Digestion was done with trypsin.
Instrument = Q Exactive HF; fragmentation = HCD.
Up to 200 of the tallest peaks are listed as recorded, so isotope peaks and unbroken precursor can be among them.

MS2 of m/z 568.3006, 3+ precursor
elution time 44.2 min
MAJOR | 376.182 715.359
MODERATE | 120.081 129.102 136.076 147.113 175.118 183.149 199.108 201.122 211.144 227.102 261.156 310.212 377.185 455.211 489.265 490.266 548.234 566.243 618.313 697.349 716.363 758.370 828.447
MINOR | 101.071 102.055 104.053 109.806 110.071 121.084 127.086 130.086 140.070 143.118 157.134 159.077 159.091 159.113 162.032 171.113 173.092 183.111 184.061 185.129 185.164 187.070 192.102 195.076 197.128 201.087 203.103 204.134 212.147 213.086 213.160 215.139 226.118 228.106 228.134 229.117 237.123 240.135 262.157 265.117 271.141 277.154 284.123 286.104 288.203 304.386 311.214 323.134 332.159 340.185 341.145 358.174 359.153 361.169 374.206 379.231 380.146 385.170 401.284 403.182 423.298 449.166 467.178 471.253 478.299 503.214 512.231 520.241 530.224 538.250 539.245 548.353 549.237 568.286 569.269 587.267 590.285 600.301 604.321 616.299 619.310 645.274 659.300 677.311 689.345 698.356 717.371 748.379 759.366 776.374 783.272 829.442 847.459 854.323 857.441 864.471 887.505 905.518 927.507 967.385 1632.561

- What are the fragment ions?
  147.113	y1 +K
204.134	y2 +G
261.156	y3 +G
376.182	y4 +N[+0.9840]
489.265	y5 +I
618.313	y6 +E
715.359	y7 +P
828.447	y8 +I
927.507	y9 +V
265.117	b2 +YT
380.146	b3 +D
467.178	b4 +S
566.243	b5 +V
776.374	b7 +PL
129.102	y1-H2O
130.086	y1-NH3
358.174	y4-H2O
359.153	y4-NH3
600.301	y6-H2O
697.349	y7-H2O
449.166	b4-H2O
548.234	b5-H2O
758.370	b7-H2O
857.441	b8-H2O
237.123	a2
538.250	a5
183.149	int(PL-CO)
185.164	int(LV-CO)
197.128	int(VP)
199.108	int(PE-CO)
201.122	int(IN[+0.9840]-CO)
211.144	int(PL)
213.160	int(LV)
227.102	int(PE)
229.117	int(IN[+0.9840])
310.212	int(VPL)
340.185	int(IPE)
403.182	int(TDSV)
423.298	int(PLVI)
455.211	int(PEIN[+0.9840])
512.231	int(PEIN[+0.9840]G)
102.055	immonium E
136.076	immonium Y
212.147	int(PL) iso1
228.106	int(PE) iso1
262.157	y3 iso1
311.214	int(VPL) iso1
377.185	y4 iso1
490.266	y5 iso1
549.237	b5-H2O iso1
698.356	y7-H2O iso1
716.363	y7 iso1
717.371	y7 iso2

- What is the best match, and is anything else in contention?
  YTDSVPLVIPEIN[+0.9840]GGK
How sure: 0.99
Runners-up: none

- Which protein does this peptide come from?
  aspartate-semialdehyde dehydrogenase (PCOR1329_LOCUS44097, A0ABN9U170, Prorocentrum cordatum), residues 183 to 198.

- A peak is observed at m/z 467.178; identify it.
  That's b4 at m/z 467.178, in other words the first 4 residues (YTDS), charge 1+.